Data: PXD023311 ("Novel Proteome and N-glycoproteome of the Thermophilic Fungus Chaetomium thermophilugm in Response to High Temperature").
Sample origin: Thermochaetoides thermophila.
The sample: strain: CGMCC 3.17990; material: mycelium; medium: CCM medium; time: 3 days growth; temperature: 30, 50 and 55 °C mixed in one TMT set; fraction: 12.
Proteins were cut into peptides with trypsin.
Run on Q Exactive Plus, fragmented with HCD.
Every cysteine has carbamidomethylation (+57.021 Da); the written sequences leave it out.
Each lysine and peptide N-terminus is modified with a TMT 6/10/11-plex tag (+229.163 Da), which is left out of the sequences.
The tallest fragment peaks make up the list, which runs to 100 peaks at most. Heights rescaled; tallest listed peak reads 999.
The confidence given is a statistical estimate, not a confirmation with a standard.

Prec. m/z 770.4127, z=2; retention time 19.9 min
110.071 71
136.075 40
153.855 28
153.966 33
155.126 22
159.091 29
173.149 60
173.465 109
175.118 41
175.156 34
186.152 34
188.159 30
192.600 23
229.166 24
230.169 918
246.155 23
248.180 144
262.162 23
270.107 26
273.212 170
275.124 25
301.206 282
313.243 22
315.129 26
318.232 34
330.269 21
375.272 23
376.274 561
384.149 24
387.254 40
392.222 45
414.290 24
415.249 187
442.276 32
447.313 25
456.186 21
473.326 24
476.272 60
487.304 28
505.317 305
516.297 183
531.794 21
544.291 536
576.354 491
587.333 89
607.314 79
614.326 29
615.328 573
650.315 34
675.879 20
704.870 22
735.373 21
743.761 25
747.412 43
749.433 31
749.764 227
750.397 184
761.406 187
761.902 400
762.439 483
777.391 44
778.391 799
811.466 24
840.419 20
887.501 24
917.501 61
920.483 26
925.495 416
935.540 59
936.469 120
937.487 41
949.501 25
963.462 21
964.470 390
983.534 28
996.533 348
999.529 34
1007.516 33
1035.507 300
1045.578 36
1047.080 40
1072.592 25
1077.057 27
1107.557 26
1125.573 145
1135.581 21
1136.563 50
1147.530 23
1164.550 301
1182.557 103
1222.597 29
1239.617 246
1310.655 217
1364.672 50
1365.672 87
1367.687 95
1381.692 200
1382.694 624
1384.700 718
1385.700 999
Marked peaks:
136.075,imm. Y
159.091,imm. W
230.169,intact tag
273.212,a1
301.206,b1
315.129,int NEA
376.274,y1
387.254,a2
415.249,b2
487.304,y2-H2O
505.317,y2
516.297,a3
544.291,b3
576.354,y3
587.333,a4
615.328,b4
750.397,a5
761.406,precursor-H2O^2
761.902,precursor-NH3^2
762.439,y4
778.391,b5
925.495,y5
936.469,a6
964.470,b6
996.533,y6
1007.516,a7
1035.507,b7
1107.557,y7-H2O
1125.573,y7
1147.530,b8-NH3
1164.550,b8
1222.597,y8-NH3
1239.617,y8
Best candidate: ANEAYWAEK
How sure: 99%
Also possible: nothing close
Mods: only the fixed ones
Precursor error: -1.7 ppm
Share of listed intensity explained: 62%
Bond coverage: 8 of 8